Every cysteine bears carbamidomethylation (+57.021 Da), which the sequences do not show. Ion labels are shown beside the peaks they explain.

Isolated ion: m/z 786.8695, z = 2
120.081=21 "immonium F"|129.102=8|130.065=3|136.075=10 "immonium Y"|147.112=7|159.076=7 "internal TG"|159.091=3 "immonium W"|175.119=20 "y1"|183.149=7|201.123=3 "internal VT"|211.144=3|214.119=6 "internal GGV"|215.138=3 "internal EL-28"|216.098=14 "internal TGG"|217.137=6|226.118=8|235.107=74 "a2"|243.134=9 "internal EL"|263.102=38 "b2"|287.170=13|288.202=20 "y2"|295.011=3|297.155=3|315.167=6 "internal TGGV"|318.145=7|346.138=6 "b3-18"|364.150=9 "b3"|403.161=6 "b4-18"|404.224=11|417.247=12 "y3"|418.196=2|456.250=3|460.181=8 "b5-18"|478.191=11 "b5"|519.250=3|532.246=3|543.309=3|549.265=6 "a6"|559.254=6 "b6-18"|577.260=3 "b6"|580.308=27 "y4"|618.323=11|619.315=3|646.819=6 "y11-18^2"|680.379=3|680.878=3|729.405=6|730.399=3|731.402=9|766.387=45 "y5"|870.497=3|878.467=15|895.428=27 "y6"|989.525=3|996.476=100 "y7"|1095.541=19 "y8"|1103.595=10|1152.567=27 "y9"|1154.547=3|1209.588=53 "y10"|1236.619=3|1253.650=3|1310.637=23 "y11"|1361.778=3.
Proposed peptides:
1. DFTGGVTEWYELR	secure
Modifications: none | Chemical formula: C72H101N17O23 | Monoisotopic mass: 1571.7256 Da | Mass error: -0.7 ppm | Protein's organism: Homo sapiens | Order not fixed by the main ion series: D1-F2

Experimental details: Sampled organism(s): Homo sapiens. The data were collected using HCD fragmentation.